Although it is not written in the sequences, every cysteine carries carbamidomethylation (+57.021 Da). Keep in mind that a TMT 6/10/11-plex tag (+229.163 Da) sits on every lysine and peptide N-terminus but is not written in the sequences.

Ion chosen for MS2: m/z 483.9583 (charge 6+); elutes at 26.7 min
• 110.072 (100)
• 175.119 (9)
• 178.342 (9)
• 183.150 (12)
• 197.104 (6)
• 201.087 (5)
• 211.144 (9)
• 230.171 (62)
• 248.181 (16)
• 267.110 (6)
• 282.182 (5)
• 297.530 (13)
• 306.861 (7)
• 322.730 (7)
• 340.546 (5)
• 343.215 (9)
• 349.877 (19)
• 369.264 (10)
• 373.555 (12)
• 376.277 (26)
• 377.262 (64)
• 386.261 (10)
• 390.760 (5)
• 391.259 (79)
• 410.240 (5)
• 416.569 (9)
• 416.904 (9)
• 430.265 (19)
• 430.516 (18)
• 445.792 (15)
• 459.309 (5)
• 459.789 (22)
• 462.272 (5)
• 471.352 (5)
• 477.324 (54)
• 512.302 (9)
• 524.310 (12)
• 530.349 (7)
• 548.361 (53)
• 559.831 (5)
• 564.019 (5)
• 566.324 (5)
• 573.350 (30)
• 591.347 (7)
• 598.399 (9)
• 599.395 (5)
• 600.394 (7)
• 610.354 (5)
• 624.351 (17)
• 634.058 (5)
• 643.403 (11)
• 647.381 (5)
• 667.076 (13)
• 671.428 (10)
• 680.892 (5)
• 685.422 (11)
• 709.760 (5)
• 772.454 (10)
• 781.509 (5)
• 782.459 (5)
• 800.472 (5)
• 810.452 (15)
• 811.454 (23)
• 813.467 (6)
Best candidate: KGHHEAEIKPLAQSHATK
Posterior probability: 0.65
Close rivals: KGHHEAELKPLAQSHATK, 0.35
The sequence fits with Ile and with Leu.
Fragment matches for the leading candidate:
• 110.072 (100) (imm H)
• 175.119 (9) (unassigned)
• 178.342 (9) (unassigned)
• 183.150 (12) (int. PL-CO)
• 197.104 (6) (unassigned)
• 201.087 (5) (int. EA)
• 211.144 (9) (int. PL)
• 230.171 (62) (tag ion)
• 248.181 (16) (unassigned)
• 267.110 (6) (int. HE)
• 282.182 (5) (int. PLA)
• 297.530 (13) (unassigned)
• 306.861 (7) (b4^3)
• 322.730 (7) (b2^2)
• 340.546 (5) (unassigned)
• 343.215 (9) (y4^2)
• 349.877 (19) (b5^3)
• 369.264 (10) (unassigned)
• 373.555 (12) (b6^3)
• 376.277 (26) (y1)
• 377.262 (64) (unassigned)
• 386.261 (10) (unassigned)
• 390.760 (5) (unassigned)
• 391.259 (79) (b3^2)
• 410.240 (5) (int. PLAQ)
• 416.569 (9) (b7^3)
• 416.904 (9) (b7^3+i)
• 430.265 (19) (unassigned)
• 430.516 (18) (unassigned)
• 445.792 (15) (unassigned)
• 459.309 (5) (unassigned)
• 459.789 (22) (b4^2)
• 462.272 (5) (unassigned)
• 471.352 (5) (int. IK)
• 477.324 (54) (y2)
• 512.302 (9) (unassigned)
• 524.310 (12) (b5^2)
• 530.349 (7) (y3-H2O)
• 548.361 (53) (y3)
• 559.831 (5) (b6^2)
• 564.019 (5) (unassigned)
• 566.324 (5) (unassigned)
• 573.350 (30) (b9^3)
• 591.347 (7) (y9^2)
• 598.399 (9) (unassigned)
• 599.395 (5) (unassigned)
• 600.394 (7) (int. EIK)
• 610.354 (5) (unassigned)
• 624.351 (17) (b7^2)
• 634.058 (5) (unassigned)
• 643.403 (11) (unassigned)
• 647.381 (5) (unassigned)
• 667.076 (13) (b12^3)
• 671.428 (10) (int. AEIK)
• 680.892 (5) (b8^2)
• 685.422 (11) (y4)
• 709.760 (5) (b13^3)
• 772.454 (10) (y5)
• 781.509 (5) (b3)
• 782.459 (5) (unassigned)
• 800.472 (5) (unassigned)
• 810.452 (15) (unassigned)
• 811.454 (23) (unassigned)
• 813.467 (6) (unassigned)

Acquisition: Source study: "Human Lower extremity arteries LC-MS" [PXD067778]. The sample under study is from Homo sapiens. Experimental condition: material: lower extremity artery. Digestion protease: trypsin. Run on TripleTOF 5600, fragmented with HCD.